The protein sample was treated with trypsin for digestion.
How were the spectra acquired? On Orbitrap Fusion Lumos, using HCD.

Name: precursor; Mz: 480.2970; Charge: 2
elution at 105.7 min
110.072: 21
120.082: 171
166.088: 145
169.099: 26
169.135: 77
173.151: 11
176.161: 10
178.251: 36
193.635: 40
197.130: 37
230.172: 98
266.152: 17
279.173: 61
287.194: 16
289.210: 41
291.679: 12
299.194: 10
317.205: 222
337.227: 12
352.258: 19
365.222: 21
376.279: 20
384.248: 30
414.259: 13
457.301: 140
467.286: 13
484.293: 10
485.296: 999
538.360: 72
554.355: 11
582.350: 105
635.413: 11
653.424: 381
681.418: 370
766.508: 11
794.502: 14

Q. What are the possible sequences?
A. [+229.1629]-SPAPVLF [99%]

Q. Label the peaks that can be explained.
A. {"485.30": "b3", "653.42": "a5", "681.42": "b5", "317.21": "b1", "120.08": "imm F", "166.09": "y1", "457.30": "a3", "582.35": "b4", "230.17": "whole tag", "169.14": "int PV-CO", "279.17": "y2", "289.21": "a1", "197.13": "int PV", "169.10": "int PA", "365.22": "int PAPV", "266.15": "int PAP", "794.50": "b6", "467.29": "b3-H2O", "414.26": "b2", "554.36": "a4", "766.51": "a6"}

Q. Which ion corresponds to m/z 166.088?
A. The ion at m/z 166.088 is y1, corresponding to the last residue (F), charge 1+.

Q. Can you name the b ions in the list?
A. b1, b2, b3, b4, b5 and b6.